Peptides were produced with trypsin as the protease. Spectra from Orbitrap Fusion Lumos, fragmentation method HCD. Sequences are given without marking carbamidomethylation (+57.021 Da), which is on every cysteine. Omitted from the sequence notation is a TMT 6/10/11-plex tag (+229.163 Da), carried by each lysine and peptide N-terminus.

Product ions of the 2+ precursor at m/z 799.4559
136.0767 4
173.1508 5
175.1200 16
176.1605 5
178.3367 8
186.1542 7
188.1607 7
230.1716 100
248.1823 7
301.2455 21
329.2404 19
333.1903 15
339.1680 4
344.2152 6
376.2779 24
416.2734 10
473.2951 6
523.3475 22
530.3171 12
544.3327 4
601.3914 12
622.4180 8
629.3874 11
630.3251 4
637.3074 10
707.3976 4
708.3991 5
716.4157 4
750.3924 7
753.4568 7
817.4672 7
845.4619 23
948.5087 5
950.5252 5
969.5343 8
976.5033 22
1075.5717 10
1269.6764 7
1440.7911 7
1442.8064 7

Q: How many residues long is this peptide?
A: The peptide has 11 residues.

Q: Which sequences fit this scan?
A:
  VSGGVSEMVFK | firm

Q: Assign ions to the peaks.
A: {"cleaved tag": 230.17, "a1": 301.25, "b1": 329.24, "y1": 376.28, "b2": 416.27, "b3": 473.30, "y2": 523.35, "b4": 530.32, "a5": 601.39, "y3": 622.42, "b5": 629.39, "b6": 716.42, "y4": 753.46, "a7": 817.47, "b7": 845.46, "a8": 948.51, "y6": 969.53, "b8": 976.50, "b9": 1075.57, "y10": 1269.68}

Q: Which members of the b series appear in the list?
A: b1, b2, b3, b4, b5, b6, b7, b8 and b9.

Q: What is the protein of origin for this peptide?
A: Receptor-type tyrosine-protein phosphatase zeta (PTPRZ1, P23471, Homo sapiens), residues 112 to 122.

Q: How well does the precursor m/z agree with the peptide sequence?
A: Computed m/z 799.4548, giving +1.3 ppm error.

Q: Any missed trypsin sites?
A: It has none.